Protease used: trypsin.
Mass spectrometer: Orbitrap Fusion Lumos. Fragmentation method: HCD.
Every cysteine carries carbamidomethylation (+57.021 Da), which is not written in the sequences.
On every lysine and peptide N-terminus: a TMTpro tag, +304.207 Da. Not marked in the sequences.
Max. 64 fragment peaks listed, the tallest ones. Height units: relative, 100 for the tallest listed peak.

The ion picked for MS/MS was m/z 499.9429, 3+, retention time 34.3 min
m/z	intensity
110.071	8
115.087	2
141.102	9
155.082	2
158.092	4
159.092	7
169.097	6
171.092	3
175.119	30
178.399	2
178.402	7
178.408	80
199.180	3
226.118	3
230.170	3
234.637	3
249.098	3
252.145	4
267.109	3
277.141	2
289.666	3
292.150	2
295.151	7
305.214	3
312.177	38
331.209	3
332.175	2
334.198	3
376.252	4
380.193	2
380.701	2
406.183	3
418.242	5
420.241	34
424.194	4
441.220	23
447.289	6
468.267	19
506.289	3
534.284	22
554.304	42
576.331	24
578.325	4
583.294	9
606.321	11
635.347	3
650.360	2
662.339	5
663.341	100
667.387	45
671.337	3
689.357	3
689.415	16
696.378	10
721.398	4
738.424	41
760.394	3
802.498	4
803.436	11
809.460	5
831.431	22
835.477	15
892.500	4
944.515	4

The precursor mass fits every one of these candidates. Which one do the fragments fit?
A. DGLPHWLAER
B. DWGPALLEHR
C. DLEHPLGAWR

Which one? B, DWGPALLEHR.

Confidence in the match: 0.99
Annotated peaks: 110.071 imm H; 141.102 internal-PA-28; 155.082 internal-GP; 158.092 y1-17; 159.092 imm W; 169.097 internal-PA; 175.119 y1; 226.118 internal-GPA; 249.098 internal-EH-18; 267.109 internal-EH; 295.151 y2-17; 305.214 cleaved tag; 312.177 y2; 334.198 y5^2; 380.193 internal-LEH; 418.242 y7^2; 420.241 b1; 424.194 y3-17; 441.220 y3; 554.304 y4; 578.325 a2; 606.321 b2; 635.347 a3; 650.360 y5-17; 663.341 b3; 667.387 y5; 721.398 y6-17; 738.424 y6; 760.394 b4; 803.436 a5; 831.431 b5; 835.477 y7; 892.500 y8; 944.515 b6